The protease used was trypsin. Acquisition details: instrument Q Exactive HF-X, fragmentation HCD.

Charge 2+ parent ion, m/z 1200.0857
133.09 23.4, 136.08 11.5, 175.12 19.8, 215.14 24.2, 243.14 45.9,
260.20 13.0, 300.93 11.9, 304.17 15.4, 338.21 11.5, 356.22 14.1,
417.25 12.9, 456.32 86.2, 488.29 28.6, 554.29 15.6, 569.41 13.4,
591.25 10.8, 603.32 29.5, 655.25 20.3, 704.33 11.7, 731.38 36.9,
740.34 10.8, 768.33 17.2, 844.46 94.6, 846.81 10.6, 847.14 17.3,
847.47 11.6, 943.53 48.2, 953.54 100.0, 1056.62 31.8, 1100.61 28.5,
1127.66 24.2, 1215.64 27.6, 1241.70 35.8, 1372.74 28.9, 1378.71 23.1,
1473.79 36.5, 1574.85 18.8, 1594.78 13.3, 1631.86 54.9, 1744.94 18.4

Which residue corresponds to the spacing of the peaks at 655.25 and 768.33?
The spacing comes out at 113.08. That corresponds to leucine or isoleucine (L/I), residue mass 113.08.

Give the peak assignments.
136.08 immonium Y; 175.12 y1; 215.14 internal LE-CO; 243.14 internal LE; 304.17 y2; 417.25 y3; 488.29 y4; 591.25 b6-CH4SO; 603.32 y5; 655.25 b6; 704.33 b7-CH4SO; 731.38 y6; 740.34 a7; 768.33 b7; 844.46 y7; 943.53 y8; 1056.62 y9; 1127.66 y10; 1241.70 y11; 1372.74 y12; 1473.79 y13; 1574.85 y14; 1631.86 y15; 1744.94 y16

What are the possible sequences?
ADYTGM[+15.9949]LGTTMNALVLQDALER
Reliability: 0.90
Other contenders: none